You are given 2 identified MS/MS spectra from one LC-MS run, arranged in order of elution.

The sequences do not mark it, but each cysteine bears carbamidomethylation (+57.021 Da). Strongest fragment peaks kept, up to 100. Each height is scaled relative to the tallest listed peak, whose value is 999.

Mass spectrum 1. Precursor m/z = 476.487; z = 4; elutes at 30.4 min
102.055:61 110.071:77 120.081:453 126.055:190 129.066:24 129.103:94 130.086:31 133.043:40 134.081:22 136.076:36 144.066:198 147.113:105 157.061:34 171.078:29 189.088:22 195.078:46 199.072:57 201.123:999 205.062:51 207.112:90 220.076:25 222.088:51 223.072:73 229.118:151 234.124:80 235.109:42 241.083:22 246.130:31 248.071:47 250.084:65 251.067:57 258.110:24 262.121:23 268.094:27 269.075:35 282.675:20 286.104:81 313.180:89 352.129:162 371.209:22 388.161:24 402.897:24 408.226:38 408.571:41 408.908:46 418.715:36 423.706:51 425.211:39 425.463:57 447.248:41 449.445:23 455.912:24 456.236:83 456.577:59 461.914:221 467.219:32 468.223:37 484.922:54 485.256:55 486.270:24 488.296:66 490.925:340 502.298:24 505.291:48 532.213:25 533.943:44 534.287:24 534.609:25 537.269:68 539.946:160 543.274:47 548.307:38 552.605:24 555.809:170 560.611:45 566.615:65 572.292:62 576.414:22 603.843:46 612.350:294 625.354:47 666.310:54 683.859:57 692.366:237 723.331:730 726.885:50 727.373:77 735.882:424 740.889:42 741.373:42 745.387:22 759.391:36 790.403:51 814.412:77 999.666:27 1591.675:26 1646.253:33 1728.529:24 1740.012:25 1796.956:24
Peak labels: 102.06 is Imm-E; 110.07 is Imm-H; 120.08 is Imm-F; 129.10 is y1-H2O; 130.09 is y1-NH3; 133.04 is Imm-C(cam); 144.07 is a1; 147.11 is y1; 201.12 is y2-NH3; 207.11 is internal FS-CO; 220.08 is internal SC-CO; 229.12 is internal LD; 235.11 is internal FS; 248.07 is internal SC; 258.11 is a2; 268.09 is b2-H2O; 269.08 is b2-NH3; 286.10 is b2; 313.18 is y5^2; 408.57 is y10^3; 408.91 is y10^3 iso1; 461.91 is y11^3; 486.27 is internal TRLD; 488.30 is y4; 490.93 is y12^3; 505.29 is y8^2; 539.95 is y13^3; 555.81 is y9^2; 603.84 is y10-NH3^2; 612.35 is y10^2; 625.35 is y5; 683.86 is y11-NH3^2; 692.37 is y11^2; 726.89 is y12-H2O^2; 727.37 is y12-NH3^2; 735.88 is y12^2
Suggested sequence: [Acetyl]-ENFSCLTRLDHNRAK (confidence 99%)
Elemental formula: C79H127N27O26S | Bond coverage: 9 of 14

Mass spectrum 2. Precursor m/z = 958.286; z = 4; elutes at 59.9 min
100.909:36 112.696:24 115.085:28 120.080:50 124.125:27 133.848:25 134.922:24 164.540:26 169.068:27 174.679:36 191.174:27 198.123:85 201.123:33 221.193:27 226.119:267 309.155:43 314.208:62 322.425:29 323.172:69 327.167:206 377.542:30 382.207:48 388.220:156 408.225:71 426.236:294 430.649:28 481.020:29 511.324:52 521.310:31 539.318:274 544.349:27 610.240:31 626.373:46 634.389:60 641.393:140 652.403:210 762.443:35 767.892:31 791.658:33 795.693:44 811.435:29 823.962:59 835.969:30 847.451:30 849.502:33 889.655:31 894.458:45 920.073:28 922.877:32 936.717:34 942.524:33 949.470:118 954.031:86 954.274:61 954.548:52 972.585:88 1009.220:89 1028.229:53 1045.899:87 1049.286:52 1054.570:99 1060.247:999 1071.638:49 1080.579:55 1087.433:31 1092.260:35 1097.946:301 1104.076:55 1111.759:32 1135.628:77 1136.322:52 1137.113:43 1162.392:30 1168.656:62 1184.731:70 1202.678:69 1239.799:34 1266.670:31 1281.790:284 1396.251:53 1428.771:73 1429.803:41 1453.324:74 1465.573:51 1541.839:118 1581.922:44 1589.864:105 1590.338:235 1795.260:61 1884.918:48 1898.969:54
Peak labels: 120.08 is Imm-F; 198.12 is a2; 201.12 is internal TV; 226.12 is b2; 309.16 is b3-H2O; 314.21 is internal TVI; 323.17 is internal PGPA; 327.17 is b3; 388.22 is y4; 408.23 is b4-H2O; 426.24 is b4; 511.32 is a5; 521.31 is b5-H2O; 539.32 is b5; 634.39 is b6-H2O; 641.39 is y12^2; 652.40 is b6; 762.44 is y14^2; 835.97 is y15^2; 954.03 is precursor-NH3^4; 954.27 is precursor-NH3^4 iso1; 972.59 is y9; 1060.25 is y30^3; 1071.64 is b11; 1080.58 is b21^2; 1097.95 is y31^3; 1135.63 is y32^3; 1168.66 is y33^3; 1184.73 is y11; 1266.67 is b24-NH3^2; 1281.79 is y12; 1428.77 is y26^2; 1589.86 is y30^2
Suggested sequence: PQTVILPGPAPWGFRLSGGIDFNQPLVITRITPGSK (confidence 90%)
Elemental formula: C178H281N47O47 | Bond coverage: 13 of 35

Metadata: Origin (species): Homo sapiens. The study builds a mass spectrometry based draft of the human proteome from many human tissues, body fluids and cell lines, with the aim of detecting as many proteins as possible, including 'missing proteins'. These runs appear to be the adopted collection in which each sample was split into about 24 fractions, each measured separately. Protein digestion was performed with trypsin. Fragmentation = HCD.